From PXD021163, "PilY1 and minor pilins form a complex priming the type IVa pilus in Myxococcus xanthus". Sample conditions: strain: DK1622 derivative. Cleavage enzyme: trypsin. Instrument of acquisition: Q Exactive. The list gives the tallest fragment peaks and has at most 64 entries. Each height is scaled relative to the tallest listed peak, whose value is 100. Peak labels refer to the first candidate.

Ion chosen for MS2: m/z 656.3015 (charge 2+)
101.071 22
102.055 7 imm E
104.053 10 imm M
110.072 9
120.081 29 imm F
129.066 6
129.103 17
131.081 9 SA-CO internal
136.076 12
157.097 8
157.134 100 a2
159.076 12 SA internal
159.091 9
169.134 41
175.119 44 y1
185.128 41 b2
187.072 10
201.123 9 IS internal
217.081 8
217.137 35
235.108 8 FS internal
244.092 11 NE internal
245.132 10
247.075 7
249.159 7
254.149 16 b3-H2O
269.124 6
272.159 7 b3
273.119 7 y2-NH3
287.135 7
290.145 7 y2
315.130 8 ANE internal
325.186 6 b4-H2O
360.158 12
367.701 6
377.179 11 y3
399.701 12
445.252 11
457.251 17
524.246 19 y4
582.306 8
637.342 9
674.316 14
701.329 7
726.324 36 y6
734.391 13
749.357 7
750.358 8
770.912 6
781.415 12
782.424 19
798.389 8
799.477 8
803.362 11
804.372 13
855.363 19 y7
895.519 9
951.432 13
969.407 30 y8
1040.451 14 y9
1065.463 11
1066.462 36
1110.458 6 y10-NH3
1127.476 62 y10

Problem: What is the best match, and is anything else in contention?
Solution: AISANEAMFSDR (99%)

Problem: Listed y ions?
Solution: y1, y2, y3, y4, y6, y7, y8, y9 and y10.

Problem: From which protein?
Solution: Enoyl-CoA hydratase/isomerase family protein (MXAN_3940, Q1D5F3), residues 232 to 243.